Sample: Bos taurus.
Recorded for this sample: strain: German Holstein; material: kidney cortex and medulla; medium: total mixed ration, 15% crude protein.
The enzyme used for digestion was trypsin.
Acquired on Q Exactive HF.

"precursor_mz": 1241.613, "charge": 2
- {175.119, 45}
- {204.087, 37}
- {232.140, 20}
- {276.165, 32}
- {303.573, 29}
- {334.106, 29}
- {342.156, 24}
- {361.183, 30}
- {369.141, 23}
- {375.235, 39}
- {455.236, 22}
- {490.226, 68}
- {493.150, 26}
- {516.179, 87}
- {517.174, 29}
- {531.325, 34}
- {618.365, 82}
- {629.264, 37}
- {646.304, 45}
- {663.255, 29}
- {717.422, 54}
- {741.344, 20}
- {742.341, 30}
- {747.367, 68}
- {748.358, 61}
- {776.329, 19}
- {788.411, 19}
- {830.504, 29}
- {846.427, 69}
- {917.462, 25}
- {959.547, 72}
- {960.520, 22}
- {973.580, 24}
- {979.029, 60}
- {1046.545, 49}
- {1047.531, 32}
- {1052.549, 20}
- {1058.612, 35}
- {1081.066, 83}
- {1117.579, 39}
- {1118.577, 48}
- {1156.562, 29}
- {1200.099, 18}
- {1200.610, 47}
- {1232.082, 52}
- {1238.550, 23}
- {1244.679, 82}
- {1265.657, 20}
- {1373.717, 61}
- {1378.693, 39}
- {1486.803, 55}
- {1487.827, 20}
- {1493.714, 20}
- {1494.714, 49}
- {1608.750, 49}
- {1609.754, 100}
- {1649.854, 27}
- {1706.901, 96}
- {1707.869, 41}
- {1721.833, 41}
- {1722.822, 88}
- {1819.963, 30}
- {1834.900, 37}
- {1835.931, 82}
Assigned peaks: 175.119 [y1], 276.165 [y2], 342.156 [int(GFH)], 375.235 [y3], 455.236 [int(GFHL)], 493.150 [int(C(triox)GFH)], 531.325 [y5], 618.365 [y6], 663.255 [b6], 717.422 [y7], 776.329 [b7], 830.504 [y8], 959.547 [y9], 979.029 [y18^2], 1052.549 [y19^2], 1058.612 [y10], 1081.066 [y20^2], 1156.562 [y21^2], 1238.550 [b11], 1244.679 [y12], 1373.717 [y13], 1486.803 [y14], 1649.854 [y15], 1706.901 [y16], 1819.963 [y17]
Match: AVC(triox)GFHLGYLEGEVELVSGVVTR (confidence 0.90)
Chemical formula: C109H172N28O36S
Monoisotopic mass: 2481.2210 Da
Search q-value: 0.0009
From protein: Synaptic vesicle membrane protein VAT-1 homolog (VAT1, F1MUP9)
Position in protein: 331-353
Taxon: Bos taurus